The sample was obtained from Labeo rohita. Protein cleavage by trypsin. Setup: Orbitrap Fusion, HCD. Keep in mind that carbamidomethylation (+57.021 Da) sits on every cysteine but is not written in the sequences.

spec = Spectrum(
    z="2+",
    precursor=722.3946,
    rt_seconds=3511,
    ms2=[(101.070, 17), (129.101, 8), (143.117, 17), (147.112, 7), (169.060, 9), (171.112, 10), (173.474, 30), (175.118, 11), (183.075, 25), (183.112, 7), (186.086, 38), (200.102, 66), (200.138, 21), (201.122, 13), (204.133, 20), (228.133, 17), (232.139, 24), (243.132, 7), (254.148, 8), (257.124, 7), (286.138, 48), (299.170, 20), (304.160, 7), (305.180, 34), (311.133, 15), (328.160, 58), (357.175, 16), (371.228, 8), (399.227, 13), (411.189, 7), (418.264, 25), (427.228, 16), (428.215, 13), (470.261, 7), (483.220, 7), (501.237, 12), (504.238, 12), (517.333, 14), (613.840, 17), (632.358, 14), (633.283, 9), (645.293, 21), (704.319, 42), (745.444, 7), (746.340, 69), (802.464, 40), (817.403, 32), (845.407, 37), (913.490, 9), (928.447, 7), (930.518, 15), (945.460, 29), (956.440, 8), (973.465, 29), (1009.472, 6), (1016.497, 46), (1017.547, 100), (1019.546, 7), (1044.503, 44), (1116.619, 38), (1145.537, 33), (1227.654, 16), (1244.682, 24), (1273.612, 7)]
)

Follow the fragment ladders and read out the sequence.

Since the precursor at m/z 722.3946 has charge 2+, its neutral mass is 1442.775 Da.

y series, C-terminal residue first, counted from water plus a proton (19.018):
y1 147.112: +128.094 = K
y2 204.133: +57.021 = G
y3 305.180: +101.047 = T
y4 418.264: +113.084 = L/I
y5 517.333: +99.069 = V
y6 632.358: +115.025 = D
y7 745.444: +113.086 = L/I
y8 802.464: +57.020 = G
y9 930.518: +128.054 = Q
y10 1017.547: +87.029 = S
y11 1116.619: +99.072 = V
y12 1244.682: +128.063 = Q
Delta mass, final y ion to intact peptide (MH+): 199.10 = a mass that would fit A + Q

In the b series, reading runs from the N-terminus and begins at a proton (1.007):
b2 200.102: +199.095 = a mass that would fit A + Q
b3 328.160: +128.058 = Q
b4 427.228: +99.068 = V

Combined: [199.095 Da]QVSQGLDVLTGK. These steps give only the mass of each gap. Leu and Ile weigh the same, so both are written L.

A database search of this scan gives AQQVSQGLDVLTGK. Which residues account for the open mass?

- AQ: calculated 199.096, observed 199.095
Peptide mass: 1442.773 Da (calculated).

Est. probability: 0.99
Peaks accounted for:
imm(Q)	101.070
y1-18	129.101
int(GL-28)	143.117
y1	147.112
int(GL)	171.112
b2-17	183.075
b2	200.102
int(QV-28)	200.138
y2	204.133
int(QV)	228.133
int(QQ)	257.124
int(GLD)	286.138
y3	305.180
b3-17	311.133
b3	328.160
int(VLTG)	371.228
y4	418.264
b4	427.228
y5	517.333
y12-18^2	613.840
y6	632.358
y7	745.444
y8	802.464
y9-17	913.490
y9	930.518
y10	1017.547
y11	1116.619
y12-17	1227.654
y12	1244.682
Looks chimeric with: ANLEAQIAEAEER (2+, m/z 722.36): y1 175.118, b2 186.086, b3 299.170, y2 304.160, b4 428.215, y4 504.238, y5 633.283, y6 704.319, y7 817.403, y8 945.460, y9 1016.497, y10 1145.537